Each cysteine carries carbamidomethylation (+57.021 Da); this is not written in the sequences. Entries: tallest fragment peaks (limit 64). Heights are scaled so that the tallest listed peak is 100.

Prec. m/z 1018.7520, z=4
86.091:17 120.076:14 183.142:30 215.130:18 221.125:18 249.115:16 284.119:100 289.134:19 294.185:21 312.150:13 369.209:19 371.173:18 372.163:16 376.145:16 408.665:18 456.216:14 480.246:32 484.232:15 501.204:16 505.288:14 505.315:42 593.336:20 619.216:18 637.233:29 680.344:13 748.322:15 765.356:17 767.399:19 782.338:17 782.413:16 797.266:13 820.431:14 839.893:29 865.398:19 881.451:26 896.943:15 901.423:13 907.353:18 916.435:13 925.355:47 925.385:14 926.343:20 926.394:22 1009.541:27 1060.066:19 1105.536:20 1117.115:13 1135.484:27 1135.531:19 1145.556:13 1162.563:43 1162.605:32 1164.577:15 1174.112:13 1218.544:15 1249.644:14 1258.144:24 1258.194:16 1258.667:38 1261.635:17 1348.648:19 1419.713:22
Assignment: KCPDYTCPITFSSPADITILLDGSASVGSHNFDTTKR (0.90)
Mods: only the fixed ones | Formula: C176H275N47O60S2 | Calculated mass: 4070.9354 Da | Precursor mass error: +10.7 ppm | Intensity explained: 37% | Bonds covered: 15 of 36 | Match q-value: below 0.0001 | From protein: Collagen alpha-1(VI) chain (COL6A1, P12109) | Protein positions: 814-850 | Protein's organism: Homo sapiens | Order not fixed by the main ion series: K1-C2, P3-D4, Y5-C7, P8-I9, T10-S13, P14-A15, D16-L21, D22-S24, S29-H30, F32-D33, T34-R37
Peak assignments: 505.315 -> y(4), 767.399 -> y(6) +FD, 881.451 -> y(7) +N, 1105.536 -> y(9) +SH, 1162.563 -> y(10) +G, 1261.635 -> y(11) +V, 1348.648 -> y(12) +S, 1419.713 -> y(13) +A, 839.893 -> y(16)++ +DGS, 1174.112 -> y(22)++, 1258.144 -> y(24)++ +PA, 289.134 -> b(2) +KC, 501.204 -> b(4) +PD, 925.355 -> b(7) +YTC, 1135.484 -> b(9) +PI, 1145.556 -> y(10)-NH3, 1249.644 -> y(24)-NH3++, 907.353 -> b(7)-H2O, 1218.544 -> b(10)-H2O, 371.173 -> internal CPI, 637.233 -> internal PDYTC

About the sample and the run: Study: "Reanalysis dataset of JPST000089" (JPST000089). Sample source (organism): Homo sapiens. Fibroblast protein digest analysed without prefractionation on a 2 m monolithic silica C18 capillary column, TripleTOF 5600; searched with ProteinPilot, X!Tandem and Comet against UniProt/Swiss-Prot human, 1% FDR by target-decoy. enzyme=trypsin. The experiment used TripleTOF 5600 as its mass spectrometer.